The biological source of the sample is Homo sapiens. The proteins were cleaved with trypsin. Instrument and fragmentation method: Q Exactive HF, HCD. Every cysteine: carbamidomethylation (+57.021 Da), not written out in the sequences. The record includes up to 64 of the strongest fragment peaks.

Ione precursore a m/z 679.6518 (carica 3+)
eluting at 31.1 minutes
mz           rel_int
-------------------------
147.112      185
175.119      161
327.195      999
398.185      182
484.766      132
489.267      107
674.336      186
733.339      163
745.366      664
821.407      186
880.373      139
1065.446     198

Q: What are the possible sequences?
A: M[Oxidation]HLLYAVQGQM[Oxidation]DEDVQK - 99%

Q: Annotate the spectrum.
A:
mz,ion
147.11,y1
398.19,b3
489.27,y4
674.34,b5
733.34,y6
745.37,b6
880.37,y7
1065.45,y9

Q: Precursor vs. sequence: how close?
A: From the calculated m/z, 679.6520, an error of -0.4 ppm follows.

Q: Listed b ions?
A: b3, b5 and b6.

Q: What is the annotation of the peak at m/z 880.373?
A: m/z 880.373 = y7; the last 7 residues (MDEDVQK), charge 1+.

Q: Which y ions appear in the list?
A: y1, y4, y6, y7 and y9.